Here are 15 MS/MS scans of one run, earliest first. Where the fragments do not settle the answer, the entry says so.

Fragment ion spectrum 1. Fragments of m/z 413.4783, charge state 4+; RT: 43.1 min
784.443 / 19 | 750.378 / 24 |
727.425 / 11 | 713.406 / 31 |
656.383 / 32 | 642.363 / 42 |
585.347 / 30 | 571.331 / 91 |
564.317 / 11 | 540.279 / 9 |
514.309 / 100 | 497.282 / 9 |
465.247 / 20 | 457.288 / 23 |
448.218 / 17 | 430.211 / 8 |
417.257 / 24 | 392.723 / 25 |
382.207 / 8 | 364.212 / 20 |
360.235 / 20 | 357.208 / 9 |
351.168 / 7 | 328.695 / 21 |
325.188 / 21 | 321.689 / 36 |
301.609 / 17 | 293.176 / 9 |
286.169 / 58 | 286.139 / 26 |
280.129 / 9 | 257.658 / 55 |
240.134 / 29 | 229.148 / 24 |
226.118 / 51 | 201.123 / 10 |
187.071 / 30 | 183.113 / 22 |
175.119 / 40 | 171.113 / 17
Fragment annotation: 175.119 y1 +R, 360.235 y2 +K(cam), 417.257 y3 +G, 514.309 y4 +P, 257.658 y4²⁺, 571.331 y5 +G, 286.169 y5²⁺, 642.363 y6 +A, 321.689 y6²⁺, 713.406 y7 +A, 357.208 y7²⁺, 784.443 y8 +A, 392.723 y8²⁺, 497.282 y4-NH3, 240.134 b2-H2O, 465.247 b4-H2O, 564.317 b5-H2O, 750.378 b7-H2O, 171.113 int(VA), 187.071 int(GE), 226.118 int(PQ), 286.139 int(VGE), 325.188 int(PQV), 382.207 int(PQVG)
Candidate peptides:
* EKPQVGEVAAAGPGK(cam)R	75%
Neutral mass: 1649.884 Da

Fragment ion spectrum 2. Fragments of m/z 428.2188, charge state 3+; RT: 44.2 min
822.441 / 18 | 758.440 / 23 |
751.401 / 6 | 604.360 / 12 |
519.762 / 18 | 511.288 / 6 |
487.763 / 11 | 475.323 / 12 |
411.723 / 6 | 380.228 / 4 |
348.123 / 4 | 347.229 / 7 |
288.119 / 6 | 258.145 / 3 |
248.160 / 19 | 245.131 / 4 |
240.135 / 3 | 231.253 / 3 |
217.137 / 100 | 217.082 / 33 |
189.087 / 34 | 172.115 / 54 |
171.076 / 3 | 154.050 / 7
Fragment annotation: none
Candidate peptides: no confident match
Neutral mass: 1281.635 Da

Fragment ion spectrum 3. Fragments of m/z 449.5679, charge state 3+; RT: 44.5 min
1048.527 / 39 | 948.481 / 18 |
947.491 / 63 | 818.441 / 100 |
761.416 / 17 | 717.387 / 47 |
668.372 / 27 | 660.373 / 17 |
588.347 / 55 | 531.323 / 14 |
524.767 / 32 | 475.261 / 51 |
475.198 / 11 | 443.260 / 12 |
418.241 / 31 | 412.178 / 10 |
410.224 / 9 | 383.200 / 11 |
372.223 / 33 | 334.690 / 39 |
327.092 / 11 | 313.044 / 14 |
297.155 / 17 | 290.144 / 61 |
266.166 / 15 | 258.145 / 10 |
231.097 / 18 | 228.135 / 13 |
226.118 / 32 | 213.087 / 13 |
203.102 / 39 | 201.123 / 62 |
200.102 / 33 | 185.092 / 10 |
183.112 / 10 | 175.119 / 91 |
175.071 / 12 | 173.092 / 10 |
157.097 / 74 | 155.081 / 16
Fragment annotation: 175.119 y1 +R, 290.144 y2 +D, 475.261 y3 +K(cam), 588.347 y4 +L, 717.387 y5 +E, 818.441 y6 +T, 1048.527 y8 +TE, 524.767 y8²⁺, 157.097 b2 +VG, 228.135 b3 +A, 155.081 int(AT-H2O), 173.092 int(AT), 200.102 int(GAA), 203.102 int(TE-CO), 213.087 int(TE-H2O), 231.097 int(TE)
Candidate peptides:
* VGAATETELK(cam)DR	40%
* VGAATETE(cam)LKDR	25%
* VGAATE(cam)TELKDR	5%
The fragments leave the site open.
Neutral mass: 1345.682 Da

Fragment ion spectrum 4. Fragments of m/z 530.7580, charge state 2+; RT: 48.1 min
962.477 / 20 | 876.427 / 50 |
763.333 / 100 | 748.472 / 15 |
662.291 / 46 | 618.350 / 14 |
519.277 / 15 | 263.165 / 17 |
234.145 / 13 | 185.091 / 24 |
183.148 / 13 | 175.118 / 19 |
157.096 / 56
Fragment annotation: 175.118 y1 +R, 662.291 y5, 763.333 y6 +T, 876.427 y7 +L, 185.091 b2 +SP, 157.096 a2
Candidate peptides:
* SPLTC(cam)E(me)SPR	80%
Neutral mass: 1059.501 Da

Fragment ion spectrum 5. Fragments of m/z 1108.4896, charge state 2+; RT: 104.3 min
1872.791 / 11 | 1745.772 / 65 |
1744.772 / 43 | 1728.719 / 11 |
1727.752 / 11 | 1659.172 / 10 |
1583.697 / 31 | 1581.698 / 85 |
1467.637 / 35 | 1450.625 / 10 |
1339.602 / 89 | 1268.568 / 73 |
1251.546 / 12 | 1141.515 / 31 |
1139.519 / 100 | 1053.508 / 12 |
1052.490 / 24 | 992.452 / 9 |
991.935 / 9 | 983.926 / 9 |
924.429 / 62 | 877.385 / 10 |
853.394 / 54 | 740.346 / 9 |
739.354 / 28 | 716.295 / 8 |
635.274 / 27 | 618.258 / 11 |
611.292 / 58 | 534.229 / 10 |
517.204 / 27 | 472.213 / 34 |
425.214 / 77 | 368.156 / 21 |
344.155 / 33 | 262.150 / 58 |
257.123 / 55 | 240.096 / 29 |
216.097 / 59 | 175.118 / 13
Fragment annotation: 175.118 y1 +R, 262.150 y2 +S, 425.214 y3 +Y, 611.292 y4 +W, 739.354 y5 +Q, 853.394 y6 +N, 924.429 y7 +A, 1052.490 y8 +Q, 1139.519 y9 +S, 1268.568 y10 +Q(deam), 1339.602 y11 +A, 1581.698 y13 +NQ, 1744.772 y14 +Y, 216.097 b2 +SQ, 344.155 b3 +Q, 472.213 b4 +Q, 635.274 b5 +Y, 877.385 b7 +NQ, 1251.546 y10-NH3, 1450.625 y12-NH3, 1727.752 y14-NH3, 991.935 y16-H2O²⁺, 618.258 b5-NH3, 257.123 int(QQ), 534.229 int(QQYN), 1745.772 y14 M+1
Candidate peptides:
* SQQQYNQAQ(deam)SQANQWYSR	99%
Neutral mass: 2214.965 Da
Order not fixed by the main ion series: S1-Q2, N6-Q7

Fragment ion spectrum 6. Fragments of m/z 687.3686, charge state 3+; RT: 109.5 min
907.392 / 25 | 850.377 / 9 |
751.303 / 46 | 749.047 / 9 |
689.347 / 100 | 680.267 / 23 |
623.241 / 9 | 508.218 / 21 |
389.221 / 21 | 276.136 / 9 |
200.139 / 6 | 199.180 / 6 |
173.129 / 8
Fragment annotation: 508.218 y5, 623.241 y6 +D, 680.267 y7 +G, 751.303 y8 +A, 850.377 y9 +V, 907.392 y10 +G
Candidate peptides:
* MKKPDKVVLIGVAGDSGC(cam)GK selected as M+1	90%
Neutral mass: 2059.084 Da (M+1 peak)
Order not fixed by the main ion series: M1-I10, S16-K20

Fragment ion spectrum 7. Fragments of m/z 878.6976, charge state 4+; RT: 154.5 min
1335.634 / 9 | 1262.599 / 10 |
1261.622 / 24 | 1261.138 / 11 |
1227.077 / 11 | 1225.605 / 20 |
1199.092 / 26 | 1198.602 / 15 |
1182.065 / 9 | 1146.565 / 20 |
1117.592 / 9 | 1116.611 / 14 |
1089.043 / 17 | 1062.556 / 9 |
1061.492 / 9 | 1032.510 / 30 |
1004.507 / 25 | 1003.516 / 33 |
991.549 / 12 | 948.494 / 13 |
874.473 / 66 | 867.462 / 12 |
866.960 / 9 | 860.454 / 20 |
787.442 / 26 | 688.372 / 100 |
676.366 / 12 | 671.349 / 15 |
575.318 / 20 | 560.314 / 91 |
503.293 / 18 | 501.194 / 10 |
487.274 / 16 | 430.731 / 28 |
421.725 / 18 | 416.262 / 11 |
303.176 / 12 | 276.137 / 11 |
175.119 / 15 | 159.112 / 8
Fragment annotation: 175.119 y1 +R, 303.176 y2 +Q, 416.262 y3 +L, 503.293 y4 +S, 560.314 y5 +G, 688.372 y6 +Q, 787.442 y7 +V, 874.473 y8 +S, 1003.516 y9 +E, 671.349 y6-NH3, 1089.043 b21-NH3²⁺
Candidate peptides:
* (cam)-MKSVLTTTIASADLGGRYPSSSDLESVQGSLQR	15%
* MK(cam)SVLTTTIASADLGGRYPSSSDLESVQGSLQR	10%
The fragments leave the site open.
Neutral mass: 3510.761 Da

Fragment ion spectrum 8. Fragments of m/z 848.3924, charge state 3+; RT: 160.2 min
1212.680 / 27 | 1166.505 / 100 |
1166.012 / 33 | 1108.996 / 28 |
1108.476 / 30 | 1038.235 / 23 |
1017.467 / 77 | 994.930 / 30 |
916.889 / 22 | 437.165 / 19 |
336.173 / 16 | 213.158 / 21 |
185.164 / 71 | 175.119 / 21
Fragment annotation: 175.119 y1 +R, 1017.467 y8, 916.889 y16²⁺, 994.930 y18²⁺ +GV, 1108.476 y21²⁺ +GGI, 1166.012 y22²⁺ +D, 213.158 b2 +VL, 185.164 a2
Candidate peptides:
* VLDGGIGVFC(cam)GSGGVEPQSETNWR, carrying a sodium ion in place of a proton (+21.982 Da) at an undetermined site	40%
Neutral mass: 2542.155 Da

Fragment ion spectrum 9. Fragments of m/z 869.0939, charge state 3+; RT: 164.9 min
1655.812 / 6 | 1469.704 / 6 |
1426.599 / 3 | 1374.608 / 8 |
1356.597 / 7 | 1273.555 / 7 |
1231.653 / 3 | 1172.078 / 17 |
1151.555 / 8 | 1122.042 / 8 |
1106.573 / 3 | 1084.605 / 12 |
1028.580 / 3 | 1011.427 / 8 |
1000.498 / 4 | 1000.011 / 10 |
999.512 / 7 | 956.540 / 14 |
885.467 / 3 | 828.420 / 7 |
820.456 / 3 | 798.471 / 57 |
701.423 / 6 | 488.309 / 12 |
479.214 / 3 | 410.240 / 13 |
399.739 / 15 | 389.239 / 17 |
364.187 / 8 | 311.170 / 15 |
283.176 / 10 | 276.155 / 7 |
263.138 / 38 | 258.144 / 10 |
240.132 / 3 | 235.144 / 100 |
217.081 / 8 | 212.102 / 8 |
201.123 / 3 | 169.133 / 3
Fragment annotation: 276.155 y2 +EK, 389.239 y3 +L, 488.309 y4 +V, 701.423 y7 +GGV, 798.471 y8 +P, 399.739 y8²⁺, 956.540 y10 +SA, 1084.605 y12 +GA, 1231.653 y13 +F, 1469.704 y15 +D(na)T, 1655.812 y17 +SV, 828.420 y17²⁺, 999.512 y21²⁺, 1172.078 y24²⁺ +TDE, 263.138 b2 +YV, 364.187 b3 +T, 479.214 b4 +D, 1273.555 b12, 1374.608 b13 +T, 258.144 y2-H2O, 1356.597 b13-H2O, 235.144 a2, 201.123 int(VT), 212.102 int(PGG), 217.081 int(TD), 311.170 int(PGGV), 410.240 int(PGGVV), 1000.011 y21²⁺ M+1
Candidate peptides:
* YVTDEGATLSVDTFGASAPGGVVLEK with a sodium ion in place of a proton (+21.982 Da); the site is not settled	90%
Neutral mass: 2604.260 Da

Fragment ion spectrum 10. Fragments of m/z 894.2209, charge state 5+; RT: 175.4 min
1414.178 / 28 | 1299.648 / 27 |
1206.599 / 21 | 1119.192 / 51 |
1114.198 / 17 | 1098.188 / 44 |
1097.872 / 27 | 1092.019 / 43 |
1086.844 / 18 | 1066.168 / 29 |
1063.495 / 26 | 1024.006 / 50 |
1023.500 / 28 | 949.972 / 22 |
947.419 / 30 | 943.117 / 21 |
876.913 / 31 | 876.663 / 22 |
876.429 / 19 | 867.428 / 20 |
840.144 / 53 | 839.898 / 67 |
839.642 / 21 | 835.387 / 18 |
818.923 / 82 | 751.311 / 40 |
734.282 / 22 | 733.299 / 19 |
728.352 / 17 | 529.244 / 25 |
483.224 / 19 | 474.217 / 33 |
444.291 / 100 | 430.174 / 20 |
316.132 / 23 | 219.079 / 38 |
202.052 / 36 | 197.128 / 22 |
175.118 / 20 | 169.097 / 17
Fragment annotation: 175.118 y1 +R, 219.079 b2 +AM(ox), 751.311 b7, 733.299 b7-H2O, 734.282 b7-NH3, 947.419 b9-H2O
Candidate peptides:
* AM(ox)FNDGVLTFPAMN(deam)VNDADTKHFFDNRYGTGQSTLDGIIR selected as M+1	20%
* AM(ox)FNDGVLTFPAMNVN(deam)DADTKHFFDNRYGTGQSTLDGIIR selected as M+1	20%
* AM(ox)FNDGVLTFPAMNVNDADTKHFFDN(deam)RYGTGQSTLDGIIR selected as M+1	15%
Neutral mass: 4466.068 Da (M+1 peak)

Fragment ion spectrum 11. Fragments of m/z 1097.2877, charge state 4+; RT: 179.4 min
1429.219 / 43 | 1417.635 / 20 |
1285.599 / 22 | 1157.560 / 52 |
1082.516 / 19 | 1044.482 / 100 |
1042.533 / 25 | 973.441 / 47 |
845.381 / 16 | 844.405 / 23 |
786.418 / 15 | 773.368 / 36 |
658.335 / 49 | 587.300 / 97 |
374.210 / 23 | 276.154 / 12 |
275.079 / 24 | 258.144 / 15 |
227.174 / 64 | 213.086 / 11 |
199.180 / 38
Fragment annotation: none
Candidate peptides: not identified
Neutral mass: 4385.122 Da

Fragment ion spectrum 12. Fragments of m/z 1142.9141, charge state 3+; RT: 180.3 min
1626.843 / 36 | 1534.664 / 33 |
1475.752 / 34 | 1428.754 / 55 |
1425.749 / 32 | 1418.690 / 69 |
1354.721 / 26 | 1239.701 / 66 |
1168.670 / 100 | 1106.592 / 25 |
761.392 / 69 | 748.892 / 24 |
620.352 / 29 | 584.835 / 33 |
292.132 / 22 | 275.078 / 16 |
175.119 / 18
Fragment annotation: none
Candidate peptides: none found
Neutral mass: 3425.720 Da

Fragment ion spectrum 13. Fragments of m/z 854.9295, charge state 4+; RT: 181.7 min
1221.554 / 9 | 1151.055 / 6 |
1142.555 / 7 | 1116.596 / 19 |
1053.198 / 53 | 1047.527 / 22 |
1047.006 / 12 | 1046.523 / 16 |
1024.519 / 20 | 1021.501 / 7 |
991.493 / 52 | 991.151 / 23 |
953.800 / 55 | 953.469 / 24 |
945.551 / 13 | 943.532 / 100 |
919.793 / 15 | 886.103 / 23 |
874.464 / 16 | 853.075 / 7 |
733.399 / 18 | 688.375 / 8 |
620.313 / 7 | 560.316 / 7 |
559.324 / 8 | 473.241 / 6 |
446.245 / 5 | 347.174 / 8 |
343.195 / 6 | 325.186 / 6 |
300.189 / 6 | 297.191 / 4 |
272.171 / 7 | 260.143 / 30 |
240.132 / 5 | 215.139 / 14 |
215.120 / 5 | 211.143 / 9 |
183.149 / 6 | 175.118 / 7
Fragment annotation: 175.118 y1 +R, 560.316 y5, 688.375 y6 +Q, 874.464 y8 +SV, 1116.596 y10 +LE, 953.469 y28³⁺, 991.151 y29³⁺ +L, 1053.198 y31³⁺ +SV, 260.143 b2 +MK, 347.174 b3 +S, 446.245 b4 +V, 559.324 b5 +L, 1021.501 b20²⁺, 1151.055 b23²⁺ +GSD, 1142.555 b23-NH3²⁺, 300.189 int(SVL), 953.800 y28³⁺ M+1, 991.493 y29³⁺ M+1
Candidate peptides:
* MKSVLSTTVASADLAGRFPSGSDLESVQGSLQR with a sodium ion in place of a proton (+21.982 Da) (unlocalised)	40%
Neutral mass: 3415.689 Da

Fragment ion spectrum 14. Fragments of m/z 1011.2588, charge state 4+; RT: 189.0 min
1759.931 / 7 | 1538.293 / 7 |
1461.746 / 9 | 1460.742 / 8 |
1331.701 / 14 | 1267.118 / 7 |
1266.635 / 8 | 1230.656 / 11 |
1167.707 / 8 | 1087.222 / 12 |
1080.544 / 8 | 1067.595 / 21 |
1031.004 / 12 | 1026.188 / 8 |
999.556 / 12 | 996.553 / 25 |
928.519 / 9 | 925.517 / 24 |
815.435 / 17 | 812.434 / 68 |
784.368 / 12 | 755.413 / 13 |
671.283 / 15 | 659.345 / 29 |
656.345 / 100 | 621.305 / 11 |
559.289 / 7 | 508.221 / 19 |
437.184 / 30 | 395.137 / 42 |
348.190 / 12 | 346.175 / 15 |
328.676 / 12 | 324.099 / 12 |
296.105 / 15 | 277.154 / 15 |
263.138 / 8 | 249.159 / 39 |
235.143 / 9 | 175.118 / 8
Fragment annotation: 175.118 y1 +R, 559.289 y6, 656.345 y7 +P, 328.676 y7²⁺, 755.413 y8 +V, 812.434 y9 +G, 925.517 y10 +L, 996.553 y11 +A, 1067.595 y12 +A, 1230.656 y13 +Y, 1331.701 y14 +T, 1460.742 y15 +E, 1266.635 y24²⁺, 277.154 b2 +YI, 437.184 b3 +C(cam), 671.283 b5 +YA, 784.368 b6 +L, 249.159 a2, 296.105 int(C(cam)Y-CO), 324.099 int(C(cam)Y), 348.190 int(YAL), 395.137 int(C(cam)YA), 508.221 int(IC(cam)YA), 1461.746 y15 M+1
Candidate peptides:
* YIC(cam)YALLAGDASVLNDRC(cam)LN(deam)GLKETYAALGVPAGNAAR	60%
* YIC(cam)YALLAGDASVLN(deam)DRC(cam)LNGLKETYAALGVPAGNAAR	10%
The fragments leave the site open.
Neutral mass: 4041.006 Da

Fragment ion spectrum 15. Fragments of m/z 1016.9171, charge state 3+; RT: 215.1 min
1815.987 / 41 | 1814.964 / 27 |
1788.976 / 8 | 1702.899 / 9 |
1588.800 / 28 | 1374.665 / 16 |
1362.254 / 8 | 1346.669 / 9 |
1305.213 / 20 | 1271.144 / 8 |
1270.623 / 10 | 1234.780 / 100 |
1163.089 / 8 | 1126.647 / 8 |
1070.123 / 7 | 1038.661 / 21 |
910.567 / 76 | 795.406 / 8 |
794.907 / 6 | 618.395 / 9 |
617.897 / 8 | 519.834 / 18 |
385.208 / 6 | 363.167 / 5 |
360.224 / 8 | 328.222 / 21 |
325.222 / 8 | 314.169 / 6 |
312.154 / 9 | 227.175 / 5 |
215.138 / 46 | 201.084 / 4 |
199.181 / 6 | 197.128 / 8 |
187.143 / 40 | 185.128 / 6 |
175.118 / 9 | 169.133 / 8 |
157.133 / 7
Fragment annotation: 175.118 y1 +R, 910.567 y8, 1038.661 y9 +K, 519.834 y9²⁺, 1234.780 y11 +PV, 617.897 y11²⁺, 215.138 b2 +TI, 328.222 b3 +I, 1346.669 b12, 1588.800 b14 +LE, 1814.964 b16 +LL, 197.128 b2-H2O, 187.143 a2, 157.133 int(AL-CO), 185.128 int(AL), 199.181 int(II-CO), 201.084 int(EA), 227.175 int(II), 314.169 int(EAL), 325.222 int(PVK), 618.395 y11²⁺ M+1
Candidate peptides:
* TIILDELNPTVDLELLPVKPIVEALLR, carrying a sodium ion in place of a proton (+21.982 Da) at an undetermined site	40%
Neutral mass: 3047.729 Da

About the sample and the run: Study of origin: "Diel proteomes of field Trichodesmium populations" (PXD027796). Recorded for this sample: organism: Trichodesmium; material: colonies of mixed morphology; setting: open ocean surface, subtropical Atlantic; extract: SDS protein extract, tryptic digest. Enzyme: trypsin. Source instrument: Q Exactive HF.